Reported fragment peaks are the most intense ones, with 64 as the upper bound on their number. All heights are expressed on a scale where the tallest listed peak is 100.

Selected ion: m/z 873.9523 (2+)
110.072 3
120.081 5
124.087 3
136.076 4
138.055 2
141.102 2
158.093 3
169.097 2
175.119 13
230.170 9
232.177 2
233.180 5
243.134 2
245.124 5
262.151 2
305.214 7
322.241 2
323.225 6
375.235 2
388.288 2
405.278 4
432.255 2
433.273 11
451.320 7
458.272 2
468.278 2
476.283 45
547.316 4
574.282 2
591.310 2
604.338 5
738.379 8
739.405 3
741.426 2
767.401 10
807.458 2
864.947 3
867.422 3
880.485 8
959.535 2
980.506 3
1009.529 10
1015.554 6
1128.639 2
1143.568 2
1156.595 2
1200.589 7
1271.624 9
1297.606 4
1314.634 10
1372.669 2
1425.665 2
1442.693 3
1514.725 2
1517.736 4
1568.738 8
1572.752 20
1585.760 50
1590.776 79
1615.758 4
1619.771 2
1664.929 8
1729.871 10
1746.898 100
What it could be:
1) [+304.2071]-QNGYLEFDTLSR - very high, 99%
Elemental formula: C71[13C]7H120N18[15N]2O25
Calculated monoisotopic mass: 1745.8909 Da
Intensity explained: 54%
Bonds covered: 11 of 11
Precursor neutral mass: 1745.890 Da
Order not shown by the fragments: none
Assignments:
120.081 → immonium F
136.076 → immonium Y
158.093 → y1-NH3
175.119 → y1
245.124 → y2-NH3
262.151 → y2
305.214 → tag ion
375.235 → y3
405.278 → a1
433.273 → b1
458.272 → y4-H2O
476.283 → y4
547.316 → b2
574.282 → y5-NH3
591.310 → y5
604.338 → b3
738.379 → y6
739.405 → a4
767.401 → b4
864.947 → precursor-H2O^2
867.422 → y7
880.485 → b5
980.506 → y8
1009.529 → b6
1143.568 → y9
1156.595 → b7
1200.589 → y10
1271.624 → b8
1297.606 → y11-NH3
1314.634 → y11
1372.669 → b9
1746.898 → precursor

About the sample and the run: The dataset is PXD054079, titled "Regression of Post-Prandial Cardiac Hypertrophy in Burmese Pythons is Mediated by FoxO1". The analysed material came from Python bivittatus. Recorded for this sample: material: heart ventricle tissue; mixed: pooled feeding timepoints (TMT multiplex). Enzyme: trypsin. Measurements were performed with Q Exactive HF-X as the instrument. Where isotope peaks gave a fragment's charge, it was converted to its singly charged m/z.